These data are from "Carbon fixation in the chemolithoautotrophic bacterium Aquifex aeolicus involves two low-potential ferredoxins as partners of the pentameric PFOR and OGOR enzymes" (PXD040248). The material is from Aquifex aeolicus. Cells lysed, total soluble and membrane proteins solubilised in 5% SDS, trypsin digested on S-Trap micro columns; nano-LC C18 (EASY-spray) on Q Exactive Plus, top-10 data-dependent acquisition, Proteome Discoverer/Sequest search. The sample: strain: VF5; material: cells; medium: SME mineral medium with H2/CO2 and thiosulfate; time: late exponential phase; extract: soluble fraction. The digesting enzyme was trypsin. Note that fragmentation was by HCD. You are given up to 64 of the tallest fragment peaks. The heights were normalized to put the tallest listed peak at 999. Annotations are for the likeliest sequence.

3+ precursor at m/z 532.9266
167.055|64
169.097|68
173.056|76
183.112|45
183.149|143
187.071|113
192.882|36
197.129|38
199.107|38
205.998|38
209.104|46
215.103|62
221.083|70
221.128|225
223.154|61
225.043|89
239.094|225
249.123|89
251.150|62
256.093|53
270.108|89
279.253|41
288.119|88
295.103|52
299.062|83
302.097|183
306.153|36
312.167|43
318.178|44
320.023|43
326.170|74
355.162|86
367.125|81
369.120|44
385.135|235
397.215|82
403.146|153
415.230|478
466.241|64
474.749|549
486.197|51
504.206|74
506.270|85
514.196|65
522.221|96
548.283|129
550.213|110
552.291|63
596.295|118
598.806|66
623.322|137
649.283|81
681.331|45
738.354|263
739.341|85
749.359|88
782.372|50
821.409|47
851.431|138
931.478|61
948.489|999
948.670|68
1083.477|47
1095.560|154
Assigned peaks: y3 +NGK (318.178), y4 +P (415.230), y5 +H (552.291), y6 +A (623.322), y6(2+) (312.167), y7 +D (738.354), y8 +I (851.431), y9 +P (948.489), y9(2+) (474.749), y10 +F (1095.560), y10(2+) (548.283), y11(2+) +T (598.806), y14(2+) +N[Deamidated]GE (749.359), b2 +VN[Deamidated] (215.103), b6 (649.283), internal-N[Deamidated]G (173.056), internal-GE (187.071), internal-AH (209.104), internal-TF-CO (221.128), internal-TF (249.123), internal-GET-H2O (270.108), internal-GET (288.119), internal-N[Deamidated]GE (302.097), internal-PID (326.170), internal-N[Deamidated]GET (403.146)
First choice: VN[Deamidated]GETFPIDAHPNGK
Chance of being right: 98%
Modified residues: deamidation on N2 | Theoretical neutral mass: 1595.7580 Da | Precursor error: -0.0 ppm | Share of listed intensity explained: 61% | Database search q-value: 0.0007 | Taxon: Aquifex aeolicus | Order not shown by the fragments: G3-E4, N13-K15